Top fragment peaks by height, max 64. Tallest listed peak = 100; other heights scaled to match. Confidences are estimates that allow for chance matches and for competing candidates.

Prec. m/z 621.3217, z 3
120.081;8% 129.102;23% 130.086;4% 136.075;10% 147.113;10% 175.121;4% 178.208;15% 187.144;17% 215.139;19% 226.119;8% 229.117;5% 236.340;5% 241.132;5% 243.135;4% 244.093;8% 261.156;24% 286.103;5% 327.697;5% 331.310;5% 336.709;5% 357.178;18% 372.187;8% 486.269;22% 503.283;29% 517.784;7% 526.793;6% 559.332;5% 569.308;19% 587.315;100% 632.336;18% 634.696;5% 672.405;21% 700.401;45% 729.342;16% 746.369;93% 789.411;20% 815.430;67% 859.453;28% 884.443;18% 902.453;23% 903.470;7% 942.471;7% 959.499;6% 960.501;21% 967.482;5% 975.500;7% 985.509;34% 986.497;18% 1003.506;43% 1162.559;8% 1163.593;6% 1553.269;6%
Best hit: TRIDTLN[+0.9840]STLNELENK
Posterior probability: 0.99
Formula: C77H132N22O31
Calculated monoisotopic mass: 1860.9429 Da
Precursor mass error: +0.2 ppm
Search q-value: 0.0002
Taxon: Trichoplusia ni
Residues whose order the peaks leave open: T1-D4, N11-E12, L13-E14
Peak annotations:
587.315 b5
746.369 y6
815.430 b7
700.401 b6
1003.506 b9
503.283 y4
859.453 y7
261.156 y2
129.102 y1-H2O
902.453 b8
486.269 b4
672.405 a6
960.501 y8
569.308 b5-H2O
215.139 int. TL
357.178 int. LNE
884.443 b8-H2O
187.144 int. TL-CO
729.342 y6-NH3
147.113 y1
372.187 y3-H2O
1162.559 y10
244.093 int. NE
229.117 int. ID
241.132 b2-NH3
243.135 int. EL
130.086 y1-NH3

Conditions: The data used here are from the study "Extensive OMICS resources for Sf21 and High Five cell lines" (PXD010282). The study covers Spodoptera frugiperda and Trichoplusia ni. Recorded for this sample: strain: High Five; material: cells; extract: tryptic peptides, high pH reversed-phase prefractionated; method: MaxQuant Andromeda peak list, HCD FTMS. Protease: trypsin. Processing: isotope clusters collapsed and converted to charge 1; other peaks left as measured.